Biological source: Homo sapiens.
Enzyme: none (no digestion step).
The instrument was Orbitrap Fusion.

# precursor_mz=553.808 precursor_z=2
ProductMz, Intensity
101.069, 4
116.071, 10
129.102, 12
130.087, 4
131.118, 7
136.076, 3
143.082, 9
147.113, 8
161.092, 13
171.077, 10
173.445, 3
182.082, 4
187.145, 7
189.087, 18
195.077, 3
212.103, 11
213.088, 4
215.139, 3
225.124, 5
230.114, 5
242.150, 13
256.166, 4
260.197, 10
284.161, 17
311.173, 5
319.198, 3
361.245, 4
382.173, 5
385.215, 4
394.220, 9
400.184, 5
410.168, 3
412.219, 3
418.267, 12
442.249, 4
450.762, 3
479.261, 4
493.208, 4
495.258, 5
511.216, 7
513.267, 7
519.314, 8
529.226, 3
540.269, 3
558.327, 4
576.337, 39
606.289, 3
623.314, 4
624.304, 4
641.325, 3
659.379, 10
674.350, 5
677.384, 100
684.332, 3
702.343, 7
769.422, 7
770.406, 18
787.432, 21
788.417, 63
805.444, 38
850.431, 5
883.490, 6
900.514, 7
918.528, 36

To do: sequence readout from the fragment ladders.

Charge 2+ and m/z 553.808 put the neutral mass of the precursor at 1105.601 Da.

y ladder, starting at 19.018 for water plus a proton, read from the C-terminus:
y1 147.113: +128.095 = K
y2 260.197: +113.084 = L/I
y3 361.245: +101.048 = T
y4 418.267: +57.022 = G
y5 519.314: +101.047 = T
y6 576.337: +57.023 = G
y7 677.384: +101.047 = T
y8 805.444: +128.060 = Q
y9 918.528: +113.084 = L/I
Spacing between the final y ion and MH+: 188.08 = possibly G + M, or S + T (order not shown)

So far the sequence reads [188.08]LQTGTGTLK, with masses in place of the unread parts. L stands for leucine or isoleucine, which have the same mass.

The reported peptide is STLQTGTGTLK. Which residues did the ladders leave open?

- ST: calculated 188.080, observed 188.08
Calculated mass 1105.598 Da; observed 1105.601 Da.

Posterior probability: 0.99
Peak labels: y1 at 147.113; y2 at 260.197; y3 at 361.245; y4 at 418.267; y5 at 519.314; y6 at 576.337; y7 at 677.384; y8 at 805.444; y9 at 918.528; b2 at 189.087; y1-H2O at 129.102; y1-NH3 at 130.087; y6-H2O at 558.327; y7-H2O at 659.379; y8-H2O at 787.432; y8-NH3 at 788.417; y8-H2O 2+ at 394.220; y9-H2O at 900.514; y9-H2O 2+ at 450.762; b2-H2O at 171.077; b3-H2O at 284.161; b4-H2O at 412.219; b5-H2O at 513.267; a2 at 161.092; int TL-CO at 187.145; int QT-H2O at 212.103; int TL at 215.139; int QT at 230.114; int LQ at 242.150